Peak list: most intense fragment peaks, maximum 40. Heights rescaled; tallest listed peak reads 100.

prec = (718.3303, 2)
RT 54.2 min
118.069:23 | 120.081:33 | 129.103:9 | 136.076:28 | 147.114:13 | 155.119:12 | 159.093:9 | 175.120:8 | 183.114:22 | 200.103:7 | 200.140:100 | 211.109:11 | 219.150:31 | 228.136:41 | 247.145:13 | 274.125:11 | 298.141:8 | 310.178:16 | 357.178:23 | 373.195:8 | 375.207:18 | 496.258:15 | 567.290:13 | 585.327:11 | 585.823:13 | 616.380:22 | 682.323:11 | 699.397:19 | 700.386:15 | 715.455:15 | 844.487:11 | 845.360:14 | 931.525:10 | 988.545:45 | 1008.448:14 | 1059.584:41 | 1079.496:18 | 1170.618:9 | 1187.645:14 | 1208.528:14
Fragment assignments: 147.11 is y1 +K; 310.18 is y2 +Y; 496.26 is y3 +W; 567.29 is y4 +A; 682.32 is y5 +D; 1008.45 is y7 +YY; 1079.50 is y8 +A; 1208.53 is y9 +E; 228.14 is b2 +NL; 357.18 is b3 +E; 129.10 is y1-H2O; 211.11 is b2-NH3; 200.14 is a2; 136.08 is Y immonium; 159.09 is W immonium
Likeliest peptide: NLEAYYDAWYK
Match confidence: 99%
Competing matches: none
Chemical formula: C69H90N14O20
Mass error: +0.3 ppm
Share of listed intensity explained: 44%
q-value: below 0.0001
Precursor neutral mass: 1434.646 Da
Order taken from the database: N1-L2
Probably mixed in: FVQAGSEVSALLGR, 2+, precursor 717.39. Ions: 175.12 is y1; 247.15 is b2; 375.21 is b3; 616.38 is y6; 715.46 is y7; 931.53 is y9; 988.55 is y10; 1059.58 is y11; 1187.65 is y12

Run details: The peptides come from proteins digested with trypsin. The fragments were produced by HCD.